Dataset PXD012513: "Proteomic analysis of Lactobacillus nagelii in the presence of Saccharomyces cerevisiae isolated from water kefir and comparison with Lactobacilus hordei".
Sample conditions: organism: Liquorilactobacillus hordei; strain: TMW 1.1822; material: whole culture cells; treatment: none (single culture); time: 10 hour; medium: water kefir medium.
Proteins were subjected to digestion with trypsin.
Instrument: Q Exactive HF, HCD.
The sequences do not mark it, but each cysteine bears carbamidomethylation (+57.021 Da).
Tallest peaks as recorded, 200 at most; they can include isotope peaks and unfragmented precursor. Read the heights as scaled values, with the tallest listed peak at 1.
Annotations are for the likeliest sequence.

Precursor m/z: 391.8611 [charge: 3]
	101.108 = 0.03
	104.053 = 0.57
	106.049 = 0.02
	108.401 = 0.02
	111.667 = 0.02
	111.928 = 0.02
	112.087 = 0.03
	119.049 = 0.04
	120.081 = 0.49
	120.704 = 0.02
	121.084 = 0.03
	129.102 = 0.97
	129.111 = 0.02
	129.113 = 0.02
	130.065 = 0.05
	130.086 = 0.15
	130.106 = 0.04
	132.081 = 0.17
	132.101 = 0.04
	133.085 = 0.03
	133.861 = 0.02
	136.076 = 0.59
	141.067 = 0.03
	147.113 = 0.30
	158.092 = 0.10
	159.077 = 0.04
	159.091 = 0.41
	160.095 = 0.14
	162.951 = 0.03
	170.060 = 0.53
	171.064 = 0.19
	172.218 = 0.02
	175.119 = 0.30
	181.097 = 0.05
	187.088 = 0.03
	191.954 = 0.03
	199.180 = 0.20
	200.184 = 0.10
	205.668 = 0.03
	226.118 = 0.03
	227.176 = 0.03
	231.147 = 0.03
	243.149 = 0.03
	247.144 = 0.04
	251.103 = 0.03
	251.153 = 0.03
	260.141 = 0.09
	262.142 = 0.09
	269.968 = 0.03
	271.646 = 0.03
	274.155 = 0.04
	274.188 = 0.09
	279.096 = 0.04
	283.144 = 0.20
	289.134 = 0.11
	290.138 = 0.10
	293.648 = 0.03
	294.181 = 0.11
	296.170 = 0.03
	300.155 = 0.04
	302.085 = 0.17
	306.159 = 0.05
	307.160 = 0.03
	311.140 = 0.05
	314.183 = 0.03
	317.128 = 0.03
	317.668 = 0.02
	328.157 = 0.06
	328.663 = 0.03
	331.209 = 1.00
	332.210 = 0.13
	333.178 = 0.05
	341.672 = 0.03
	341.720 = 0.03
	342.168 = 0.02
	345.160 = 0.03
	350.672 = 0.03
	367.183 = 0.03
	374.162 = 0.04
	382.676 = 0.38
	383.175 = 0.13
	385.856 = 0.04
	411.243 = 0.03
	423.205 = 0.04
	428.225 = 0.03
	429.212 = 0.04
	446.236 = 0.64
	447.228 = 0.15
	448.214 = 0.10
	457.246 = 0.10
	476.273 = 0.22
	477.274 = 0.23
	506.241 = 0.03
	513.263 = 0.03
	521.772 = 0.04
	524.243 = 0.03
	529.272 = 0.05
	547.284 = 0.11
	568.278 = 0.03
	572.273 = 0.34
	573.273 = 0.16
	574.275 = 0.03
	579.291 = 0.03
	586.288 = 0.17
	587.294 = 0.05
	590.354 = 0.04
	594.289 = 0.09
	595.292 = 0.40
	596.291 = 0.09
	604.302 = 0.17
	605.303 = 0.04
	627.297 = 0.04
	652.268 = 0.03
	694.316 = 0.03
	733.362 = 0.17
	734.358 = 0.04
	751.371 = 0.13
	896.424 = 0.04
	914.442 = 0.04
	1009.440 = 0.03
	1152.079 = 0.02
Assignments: 175.119 [y1 +R], 274.188 [y2 +V], 331.209 [y3 +G], 446.236 [y4 +D], 547.284 [y5 +T], 604.302 [y6 +G], 751.371 [y7 +F], 914.442 [y8 +Y], 521.772 [y9++ +K], 260.141 [b2 +MK], 423.205 [b3 +Y], 627.297 [b5 +FG], 158.092 [y1-NH3], 314.183 [y3-NH3], 428.225 [y4-H2O], 429.212 [y4-NH3], 529.272 [y5-H2O], 586.288 [y6-H2O], 293.648 [y6-H2O++], 733.362 [y7-H2O], 367.183 [y7-H2O++], 896.424 [y8-H2O], 513.263 [y9-NH3++], 385.856 [precursor-H2O+++], 587.294 [precursor++], 141.067 [GT-H2O internal], 159.077 [GT internal], 283.144 [YF-CO internal], 311.140 [YF internal], 101.108 [imm(K)], 104.053 [imm(M)], 112.087 [imm(R-NH3)], 120.081 [imm(F)], 129.113 [imm(R)], 136.076 [imm(Y)], 121.084 [imm(F) isotope], 332.210 [y3 isotope], 605.303 [y6 isotope]
Ranked matches:
  MKYFGTDGVR, probability 0.99
Mods: none; Formula: C52H80N14O15S; Mass error: -2.9 ppm; Share of listed intensity explained: 42%; Backbone bonds with an ion: 9 of 9; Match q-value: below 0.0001; Neutral mass: 1172.561 Da